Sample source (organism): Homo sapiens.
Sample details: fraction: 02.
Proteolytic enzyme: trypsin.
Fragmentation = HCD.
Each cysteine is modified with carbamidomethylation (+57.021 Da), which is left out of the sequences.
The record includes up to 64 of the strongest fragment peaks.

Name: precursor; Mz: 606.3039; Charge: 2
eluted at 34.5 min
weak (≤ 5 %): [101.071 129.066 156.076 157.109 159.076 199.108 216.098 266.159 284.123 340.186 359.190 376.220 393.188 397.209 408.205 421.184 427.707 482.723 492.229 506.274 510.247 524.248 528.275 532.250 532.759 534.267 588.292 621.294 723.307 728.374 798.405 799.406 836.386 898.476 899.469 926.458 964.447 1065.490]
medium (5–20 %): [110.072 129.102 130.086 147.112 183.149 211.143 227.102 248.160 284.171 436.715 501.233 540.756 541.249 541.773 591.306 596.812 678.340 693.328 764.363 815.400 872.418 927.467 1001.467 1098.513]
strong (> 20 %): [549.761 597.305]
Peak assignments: y10^2+ (549.761), precursor-18^2+ (597.305), immonium H (110.072), y9 (1001.467), y6 (678.340), y8 (872.418), y10-18^2+ (540.756), y1 (147.112), y1-18 (129.102), a2 (183.149), y2 (248.160), y8^2+ (436.715), y10-17^2+ (541.249), y1-17 (130.086), y5 (591.306), y10 (1098.513), y7 (815.400), b2 (211.143), y9^2+ (501.233), internal-PE (227.102), b9 (964.447), b3 (340.186), y9-18^2+ (492.229), b5 (534.267), internal-PEG (284.123), b10 (1065.490), internal-PEGH (421.184), immonium Q (101.071), b6 (621.294), internal-PE-28 (199.108), a5 (506.274), internal-SQ (216.098), b9^2+ (482.723), b8 (836.386), y7^2+ (408.205), y3 (376.220), y8-18^2+ (427.707), b10-18^2+ (524.248), y3-17 (359.190), b4 (397.209)
Sequence: LPEGHSSQQTK
Match confidence: 0.99
Alternative assignments: -
Monoisotopic mass: 1210.5942 Da
Share of listed intensity explained: 79%
Protein match: Synaptotagmin-like protein 2 (SYTL2, Q9HCH5)
Position in protein: 167-177
Protein's organism: Homo sapiens
Stretches of unproven order: S7-Q8